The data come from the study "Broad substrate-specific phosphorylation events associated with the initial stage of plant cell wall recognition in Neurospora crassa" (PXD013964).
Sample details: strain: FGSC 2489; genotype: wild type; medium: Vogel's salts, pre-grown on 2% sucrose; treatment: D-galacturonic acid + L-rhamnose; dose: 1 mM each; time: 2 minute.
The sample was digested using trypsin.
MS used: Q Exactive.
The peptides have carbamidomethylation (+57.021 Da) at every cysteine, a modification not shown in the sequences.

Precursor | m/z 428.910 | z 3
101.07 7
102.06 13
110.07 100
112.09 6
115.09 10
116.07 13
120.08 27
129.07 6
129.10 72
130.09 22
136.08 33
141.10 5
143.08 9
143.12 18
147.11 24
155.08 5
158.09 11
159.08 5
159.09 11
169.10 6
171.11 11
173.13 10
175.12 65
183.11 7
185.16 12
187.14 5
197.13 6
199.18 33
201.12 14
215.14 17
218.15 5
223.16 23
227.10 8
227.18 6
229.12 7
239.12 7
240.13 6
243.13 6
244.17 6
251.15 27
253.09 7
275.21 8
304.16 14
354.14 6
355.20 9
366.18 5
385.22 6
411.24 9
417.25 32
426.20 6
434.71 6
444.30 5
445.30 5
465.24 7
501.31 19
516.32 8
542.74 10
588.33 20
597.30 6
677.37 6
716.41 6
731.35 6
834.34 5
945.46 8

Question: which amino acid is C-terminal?
That is lysine (K).

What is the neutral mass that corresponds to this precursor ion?
Multiplying (m/z − 1.00728) by 3 gives a neutral mass of 1283.708 Da.

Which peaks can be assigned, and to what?
102.06 → imm(E)
129.10 → y1-H2O
130.09 → y1-NH3
147.11 → y1
199.18 → a2
227.18 → b2
251.15 → y4^2
275.21 → y2
501.31 → y4
588.33 → y5
716.41 → y7
945.46 → y9

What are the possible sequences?
LLLDNGASPEKK, 99%

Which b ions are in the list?
b2.

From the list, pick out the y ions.
y1, y2, y4, y5, y7 and y9.

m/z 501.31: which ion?
m/z 501.31 corresponds to y4, i.e. the last 4 residues (PEKK), charge 1+.